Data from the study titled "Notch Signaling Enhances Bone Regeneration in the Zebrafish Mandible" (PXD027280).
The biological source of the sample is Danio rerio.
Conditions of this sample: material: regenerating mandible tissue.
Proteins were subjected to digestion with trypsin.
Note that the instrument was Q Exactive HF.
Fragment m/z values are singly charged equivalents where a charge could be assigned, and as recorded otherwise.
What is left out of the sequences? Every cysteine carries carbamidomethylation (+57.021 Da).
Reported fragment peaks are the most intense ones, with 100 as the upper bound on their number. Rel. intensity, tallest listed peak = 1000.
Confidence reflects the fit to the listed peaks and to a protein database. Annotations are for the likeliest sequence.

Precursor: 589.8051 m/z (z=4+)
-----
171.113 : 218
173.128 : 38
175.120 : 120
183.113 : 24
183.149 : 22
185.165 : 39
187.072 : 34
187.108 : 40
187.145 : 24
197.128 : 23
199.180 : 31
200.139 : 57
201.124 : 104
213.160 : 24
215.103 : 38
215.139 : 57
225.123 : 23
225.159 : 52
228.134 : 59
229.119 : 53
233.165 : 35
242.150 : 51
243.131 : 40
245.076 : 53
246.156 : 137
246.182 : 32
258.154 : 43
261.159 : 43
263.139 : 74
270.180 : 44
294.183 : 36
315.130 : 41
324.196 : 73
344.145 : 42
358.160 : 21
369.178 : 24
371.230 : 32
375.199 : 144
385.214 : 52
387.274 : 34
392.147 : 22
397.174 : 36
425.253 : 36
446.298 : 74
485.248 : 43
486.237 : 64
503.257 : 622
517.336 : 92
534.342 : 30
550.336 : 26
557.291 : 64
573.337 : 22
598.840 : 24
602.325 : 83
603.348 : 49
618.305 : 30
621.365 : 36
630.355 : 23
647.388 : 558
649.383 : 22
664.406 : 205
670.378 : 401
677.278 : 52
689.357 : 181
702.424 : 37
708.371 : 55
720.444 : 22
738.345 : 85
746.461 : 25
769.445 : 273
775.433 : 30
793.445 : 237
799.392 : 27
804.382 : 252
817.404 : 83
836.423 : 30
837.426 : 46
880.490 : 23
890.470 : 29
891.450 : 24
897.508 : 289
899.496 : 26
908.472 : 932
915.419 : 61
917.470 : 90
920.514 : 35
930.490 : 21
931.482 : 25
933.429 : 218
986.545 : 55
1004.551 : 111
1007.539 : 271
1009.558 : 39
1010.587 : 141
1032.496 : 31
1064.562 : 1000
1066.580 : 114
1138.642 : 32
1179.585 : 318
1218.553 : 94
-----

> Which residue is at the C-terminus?
Arginine (R)

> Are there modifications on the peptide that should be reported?
Negative.

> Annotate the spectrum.
m/z 175.120: y1 +R
m/z 246.156: y2 +A
m/z 375.199: y3 +E
m/z 503.257: y4 +Q
m/z 602.325: y5 +V
m/z 689.357: y6 +S
m/z 804.382: y7 +D
m/z 933.429: y8 +E
m/z 1032.496: y9 +V
m/z 1218.553: y11 +GE
m/z 371.230: b3 +KLE
m/z 557.291: b5 +AD
m/z 670.378: b6 +L
m/z 769.445: b7 +V
m/z 897.508: b8 +Q
m/z 1010.587: b9 +I
m/z 1138.642: b10 +Q
m/z 485.248: y4-H2O
m/z 486.237: y4-NH3
m/z 243.131: y4-H2O++
m/z 915.419: y8-H2O
m/z 891.450: y16-H2O++
m/z 225.159: b2-NH3
m/z 315.130: int(QGE)
m/z 344.145: int(VED)
m/z 358.160: int(EVE)

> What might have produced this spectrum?
KLEADLVQIQGEVEDSVQEAR (near certain, 99%)